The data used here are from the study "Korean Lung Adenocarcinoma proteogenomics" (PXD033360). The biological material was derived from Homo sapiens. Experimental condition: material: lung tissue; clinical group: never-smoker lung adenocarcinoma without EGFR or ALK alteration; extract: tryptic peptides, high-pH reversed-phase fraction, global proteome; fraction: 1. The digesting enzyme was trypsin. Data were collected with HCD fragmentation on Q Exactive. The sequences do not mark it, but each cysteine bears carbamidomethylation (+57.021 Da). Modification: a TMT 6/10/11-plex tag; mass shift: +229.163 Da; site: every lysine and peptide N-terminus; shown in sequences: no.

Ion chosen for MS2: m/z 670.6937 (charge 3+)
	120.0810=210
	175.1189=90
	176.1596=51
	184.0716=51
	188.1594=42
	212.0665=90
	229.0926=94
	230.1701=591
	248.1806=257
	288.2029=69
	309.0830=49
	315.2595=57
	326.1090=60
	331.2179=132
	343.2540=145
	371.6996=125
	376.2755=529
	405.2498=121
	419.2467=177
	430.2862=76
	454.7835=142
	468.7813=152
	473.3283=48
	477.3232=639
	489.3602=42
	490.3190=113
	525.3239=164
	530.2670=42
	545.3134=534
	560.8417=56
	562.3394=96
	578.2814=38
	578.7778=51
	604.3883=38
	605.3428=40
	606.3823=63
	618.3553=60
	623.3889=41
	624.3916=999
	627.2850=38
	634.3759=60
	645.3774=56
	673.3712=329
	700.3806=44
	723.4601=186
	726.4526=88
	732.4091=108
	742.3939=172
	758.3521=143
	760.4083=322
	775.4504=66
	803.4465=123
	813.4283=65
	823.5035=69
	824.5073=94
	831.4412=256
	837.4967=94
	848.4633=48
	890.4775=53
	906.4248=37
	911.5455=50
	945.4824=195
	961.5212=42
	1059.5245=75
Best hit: LSDQSANNNNVFTK - 0.99
PTMs: only the fixed ones; Molecular formula: C80[13C]8H142N22[15N]2O29; Precursor error: +0.5 ppm; Bond coverage: 13 of 13; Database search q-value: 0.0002; Species: Homo sapiens; Observed mass: 2009.059 Da; Order not fixed by the main ion series: none
Peak annotations: 624.3916 is y3 | 477.3232 is y2 | 230.1701 is tag ion | 545.3134 is b3 | 376.2755 is y1 | 673.3712 is b4 | 760.4083 is b5 | 831.4412 is b6 | 120.0810 is F immonium | 945.4824 is b7 | 723.4601 is y4 | 742.3939 is b5-H2O | 343.2540 is b1 | 803.4465 is a6 | 732.4091 is a5 | 837.4967 is y5 | 229.0926 is internal NN | 430.2862 is b2 | 1059.5245 is b8 | 813.4283 is b6-H2O | 606.3823 is y3-H2O | 315.2595 is a1 | 645.3774 is a4